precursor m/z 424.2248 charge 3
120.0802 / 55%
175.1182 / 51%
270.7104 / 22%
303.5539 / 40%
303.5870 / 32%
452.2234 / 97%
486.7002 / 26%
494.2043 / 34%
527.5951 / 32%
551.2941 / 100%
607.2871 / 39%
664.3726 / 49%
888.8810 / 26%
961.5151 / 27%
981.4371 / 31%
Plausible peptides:
- M(+15.99)GFAALLVNYR	0.99
Formula: C58H91N15O15S | Calculated mass: 1269.6540 Da | Precursor mass error: -1.1 ppm | Backbone bonds with an ion: 5 of 10 | Taxon: Bos taurus | Residues the ladder does not order: M1-A5, N9-Y10
Matched peaks:
551.29: y4
452.22: y3
120.08: Imm-F
175.12: y1
664.37: y5
607.29: b6
494.20: b5

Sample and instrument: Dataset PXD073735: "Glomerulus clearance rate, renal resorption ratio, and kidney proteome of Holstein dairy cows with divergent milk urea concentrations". Derived from Bos taurus. Proteins were subjected to digestion with trypsin. The data come from Q Exactive HF.